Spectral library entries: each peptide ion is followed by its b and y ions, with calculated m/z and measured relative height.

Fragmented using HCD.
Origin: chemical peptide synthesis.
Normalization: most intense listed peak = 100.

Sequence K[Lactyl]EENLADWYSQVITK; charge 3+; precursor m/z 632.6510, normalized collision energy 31
147.1128/46 "y1"
248.1605/39 "y2"
330.1660/48 "b2"
338.2054/23 "y6++"
343.6714/3 "b5++"
361.2445/38 "y3"
459.2086/31 "b3"
460.3130/13 "y4"
570.2902/7 "y9++"
573.2515/54 "b4"
588.3715/17 "y5"
611.2748/20 "b9++"
675.4036/100 "y6"
686.3356/78 "b5"
768.3542/4 "b12++"
838.4669/66 "y7"
872.3996/23 "b7"
875.4202/16 "b14++"
1024.5463/32 "y8"
1058.4789/8 "b8"
1139.5731/20 "y9"
1210.6102/3 "y10"
1221.5422/3 "b9"
1323.6943/6 "y11"

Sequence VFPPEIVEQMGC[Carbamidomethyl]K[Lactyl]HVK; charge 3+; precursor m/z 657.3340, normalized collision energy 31
147.1128/100 "y1"
192.1237/1 "y3++"
246.1812/26 "y2"
247.1441/50 "b2"
292.1818/6 "y4++"
383.2401/20 "y3"
441.2496/2 "b4"
570.2922/2 "b5"
583.3562/10 "y4"
594.7786/10 "y9++"
683.3763/3 "b6"
800.4083/12 "y6"
935.9631/7 "y15++"
1039.5459/4 "b9"
1587.7545/2 "b13"

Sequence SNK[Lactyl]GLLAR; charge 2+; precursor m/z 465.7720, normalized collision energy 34
175.1190/49 "y1"
202.0822/16 "b2"
230.1135/2 "b4++"
246.1561/18 "y2"
359.2401/26 "y3"
365.2345/6 "y6++"
402.1983/11 "b3"
422.2560/4 "y7++"
459.2198/1 "b4"
472.3242/18 "y4"
529.3456/100 "y5"
729.4617/48 "y6"
843.5047/2 "y7"

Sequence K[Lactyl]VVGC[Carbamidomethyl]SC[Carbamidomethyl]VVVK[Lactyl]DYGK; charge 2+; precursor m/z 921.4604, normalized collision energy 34
147.1128/9 "y1"
204.1343/22 "y2"
300.1918/100 "b2"
367.1976/39 "y3"
399.2602/41 "b3"
456.2816/4 "b4"
482.2245/51 "y4"
682.3406/72 "y5"
781.4091/68 "y6"
880.4775/33 "y7"
979.5459/17 "y8"